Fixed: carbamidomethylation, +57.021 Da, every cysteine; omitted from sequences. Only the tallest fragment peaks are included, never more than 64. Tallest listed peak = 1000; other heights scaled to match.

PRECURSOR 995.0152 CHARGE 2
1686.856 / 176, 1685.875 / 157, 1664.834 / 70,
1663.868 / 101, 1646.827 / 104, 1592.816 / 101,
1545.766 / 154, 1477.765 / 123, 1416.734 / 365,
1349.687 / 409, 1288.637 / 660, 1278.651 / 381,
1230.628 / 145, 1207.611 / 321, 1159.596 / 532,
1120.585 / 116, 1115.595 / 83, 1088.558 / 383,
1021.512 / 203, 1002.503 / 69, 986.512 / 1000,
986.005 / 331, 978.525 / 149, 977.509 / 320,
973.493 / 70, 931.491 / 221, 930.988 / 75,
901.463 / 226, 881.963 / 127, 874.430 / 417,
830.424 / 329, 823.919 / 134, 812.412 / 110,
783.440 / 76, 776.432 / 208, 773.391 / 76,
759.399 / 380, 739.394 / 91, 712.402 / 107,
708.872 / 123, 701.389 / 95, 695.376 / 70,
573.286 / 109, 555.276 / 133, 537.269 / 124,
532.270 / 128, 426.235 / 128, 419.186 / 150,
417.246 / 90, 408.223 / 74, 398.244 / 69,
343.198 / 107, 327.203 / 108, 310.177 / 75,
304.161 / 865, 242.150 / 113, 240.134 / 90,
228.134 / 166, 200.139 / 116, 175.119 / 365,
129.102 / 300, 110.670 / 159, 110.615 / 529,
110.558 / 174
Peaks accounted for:
175.119: y1
304.161: y2
419.186: y3
532.270: y4
759.399: y6
874.430: y7
1088.558: y9
1159.596: y10
1288.637: y11
1416.734: y12
708.872: y12^2
1545.766: y13
773.391: y13^2
1646.827: y14
823.919: y14^2
930.988: y16^2
242.150: b3
343.198: b4
573.286: b6
701.389: b7
830.424: b8
901.463: b9
1002.503: b10
1115.595: b11
1230.628: b12
1685.875: b16
426.235: b5-H2O
555.276: b6-H2O
812.412: b8-H2O
986.005: parent-H2O^2
Proposed peptide: AGLTTEKEATIDNIIDER [0.99]
Neutral mass: 1988.016 Da
Residues the ladder does not order: A1-G2, N13-I14
Another precursor seems to contribute: QVVADKAASVNMPYVIER, 2+, precursor 995.53. Ions: b2 228.134, b3 327.203, y3 417.246, b7 712.402, y6 776.432, b8 783.440, y8 1021.512, y9 1120.585, y10 1207.611, y11 1278.651, y12 1349.687, y14 1592.816

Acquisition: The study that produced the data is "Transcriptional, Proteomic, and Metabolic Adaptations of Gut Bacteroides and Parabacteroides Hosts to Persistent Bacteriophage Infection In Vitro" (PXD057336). The enzyme used for digestion was trypsin. Acquisition details: instrument Orbitrap Exploris 480, fragmentation HCD.